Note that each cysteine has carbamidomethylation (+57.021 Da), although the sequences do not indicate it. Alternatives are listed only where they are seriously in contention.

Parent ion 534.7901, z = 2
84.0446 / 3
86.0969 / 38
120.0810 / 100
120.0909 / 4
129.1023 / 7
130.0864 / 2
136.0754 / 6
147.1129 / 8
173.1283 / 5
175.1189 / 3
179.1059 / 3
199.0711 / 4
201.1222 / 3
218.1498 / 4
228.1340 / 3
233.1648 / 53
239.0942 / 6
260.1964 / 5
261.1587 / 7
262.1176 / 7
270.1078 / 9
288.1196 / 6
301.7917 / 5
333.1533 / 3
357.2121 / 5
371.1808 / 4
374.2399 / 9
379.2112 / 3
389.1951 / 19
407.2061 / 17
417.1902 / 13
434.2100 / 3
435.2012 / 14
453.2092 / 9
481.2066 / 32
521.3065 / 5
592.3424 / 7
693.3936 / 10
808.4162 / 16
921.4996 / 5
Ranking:
  FLDTAFNLK	high
Modified residues: none | Elemental formula: C51H77N11O14 | Calculated mass: 1067.5651 Da | Backbone bonds with an ion: 8 of 8 | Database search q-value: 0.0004 | Source protein: 2-oxoglutarate dehydrogenase-like, mitochondrial (Ogdhl, E9Q7L0) | Location: 1014-1022 | Taxon: Mus musculus | Measured neutral mass: 1067.566 Da | Order taken from the database: none
Annotation:
86.0969,imm L/I
120.0810,imm F
129.1023,y1-H2O
130.0864,y1-NH3
147.1129,y1
228.1340,int NL
233.1648,a2
260.1964,y2
261.1587,b2
262.1176,int FN
270.1078,int DTA-H2O
288.1196,int DTA
333.1533,int AFN
357.2121,y3-NH3
374.2399,y3
521.3065,y4
592.3424,y5
693.3936,y6
808.4162,y7
921.4996,y8

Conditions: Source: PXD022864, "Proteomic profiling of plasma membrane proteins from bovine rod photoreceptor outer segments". Species in the dataset: Bos taurus and Mus musculus. Experimental condition: material: retina serial section; section number: 2. Protease used: trypsin. These are HCD spectra acquired on Q Exactive HF.